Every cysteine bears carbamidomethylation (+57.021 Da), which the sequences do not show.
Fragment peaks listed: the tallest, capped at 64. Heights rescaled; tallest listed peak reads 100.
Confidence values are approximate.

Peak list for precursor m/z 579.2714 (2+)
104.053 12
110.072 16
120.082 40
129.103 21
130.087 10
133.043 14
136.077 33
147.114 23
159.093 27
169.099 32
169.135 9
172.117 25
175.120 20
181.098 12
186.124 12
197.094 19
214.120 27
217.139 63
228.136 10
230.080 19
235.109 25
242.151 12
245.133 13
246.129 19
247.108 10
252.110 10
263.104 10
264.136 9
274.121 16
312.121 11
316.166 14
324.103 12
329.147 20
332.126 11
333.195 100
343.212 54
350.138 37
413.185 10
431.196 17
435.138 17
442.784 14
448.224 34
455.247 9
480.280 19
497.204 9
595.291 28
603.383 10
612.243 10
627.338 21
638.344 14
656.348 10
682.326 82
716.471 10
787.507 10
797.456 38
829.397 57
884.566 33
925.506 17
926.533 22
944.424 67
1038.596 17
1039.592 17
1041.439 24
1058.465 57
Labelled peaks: 147.114 = y_1; 333.195 = y_2; 448.224 = y_3; 595.291 = y_4; 682.326 = y_5; 829.397 = y_6; 944.424 = y_7; 1058.465 = y_8; 214.120 = b_2; 329.147 = b_3; 129.103 = y_1-H2O; 130.087 = y_1-NH3; 316.166 = y_2-NH3; 431.196 = y_3-NH3; 1041.439 = y_8-NH3; 197.094 = b_2-NH3; 312.121 = b_3-NH3; 186.124 = a_2; 230.080 = internal-ND; 235.109 = internal-FS; 263.104 = internal-DF; 332.126 = internal-DFS-H2O; 350.138 = internal-DFS; 497.204 = internal-DFSF; 120.082 = imm(F); 159.093 = imm(W)
Match: VNDFSFDWK, 99%
Theoretical neutral mass: 1156.5189 Da
Matched intensity: 54%

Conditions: The peptides result from digestion with trypsin. The spectra come from Orbitrap Fusion Lumos, and fragmentation was by HCD.